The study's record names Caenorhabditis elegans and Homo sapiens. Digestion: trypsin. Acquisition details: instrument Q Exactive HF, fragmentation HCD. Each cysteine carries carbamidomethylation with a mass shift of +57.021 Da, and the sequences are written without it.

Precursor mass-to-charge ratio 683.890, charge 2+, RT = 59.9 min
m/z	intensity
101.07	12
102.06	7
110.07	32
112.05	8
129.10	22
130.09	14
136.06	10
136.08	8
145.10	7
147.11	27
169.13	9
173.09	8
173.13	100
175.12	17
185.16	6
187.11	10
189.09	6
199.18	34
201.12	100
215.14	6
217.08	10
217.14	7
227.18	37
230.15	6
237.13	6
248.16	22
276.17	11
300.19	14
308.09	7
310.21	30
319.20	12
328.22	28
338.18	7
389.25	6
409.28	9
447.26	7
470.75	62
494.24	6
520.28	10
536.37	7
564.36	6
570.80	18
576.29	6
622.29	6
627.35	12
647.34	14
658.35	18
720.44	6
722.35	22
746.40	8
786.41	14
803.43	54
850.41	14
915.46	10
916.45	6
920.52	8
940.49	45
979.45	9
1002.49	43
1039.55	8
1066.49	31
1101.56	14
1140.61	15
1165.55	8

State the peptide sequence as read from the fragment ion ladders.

Precursor m/z 683.890, charge 2+, neutral mass 1365.765 Da.

y series, C-terminal end first, starting from the mass of water plus a proton (19.018):
y1 147.11: +128.09 = K
y2 248.16: +101.05 = T
y3 319.20: +71.04 = A
y4 447.26: +128.06 = Q
y5 576.29: +129.03 = E
y6 647.34: +71.05 = A
y7 746.40: +99.06 = V
y8 803.43: +57.03 = G
y9 940.49: +137.06 = H
y10 1039.55: +99.06 = V
y11 1140.61: +101.06 = T
Interval from the last y ion to the full peptide (MH+): 226.16 = perhaps L/I + L/I

Start at 1.007 (a proton) and follow the b series from the N-terminus:
b2 227.18: +226.17 = perhaps L/I + L/I
b3 328.22: +101.04 = T
b5 564.36: +236.14 = a gap that may be H + V (this step gives no order)
b7 720.44: +156.08 = a gap that may be G + V (this step gives no order)
b9 920.52: +200.08 = a gap that may be A + E (this step gives no order)

Result: {226.17}TVHGVAEQATK, incomplete where a mass is shown.

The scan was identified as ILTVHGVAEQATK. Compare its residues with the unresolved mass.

226.17 Da is IL, whose residues add up to 226.168.
The whole peptide comes to 1365.762 Da, against 1365.765 measured.

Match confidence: high, 99%
Peak annotations: {"Imm-Q": 101.07, "Imm-E": 102.06, "Imm-H": 110.07, "y1-H2O": 129.10, "y1-NH3": 130.09, "int AT-CO": 145.10, "y1": 147.11, "int AT": 173.09, "int TV-CO": 173.13, "a2": 199.18, "int TV": 201.12, "int LT": 215.14, "b2": 227.18, "y2-H2O": 230.15, "int VH": 237.13, "y2": 248.16, "b3-H2O": 310.21, "y3": 319.20, "b3": 328.22, "int TVH": 338.18, "b4-H2O": 409.28, "y4": 447.26, "y9++": 470.75, "y10++": 520.28, "b5": 564.36, "y11++": 570.80, "y5": 576.29, "y12++": 627.35, "y6": 647.34, "b7": 720.44, "y7": 746.40, "y8": 803.43, "b9": 920.52, "y9": 940.49, "y10": 1039.55, "y11": 1140.61}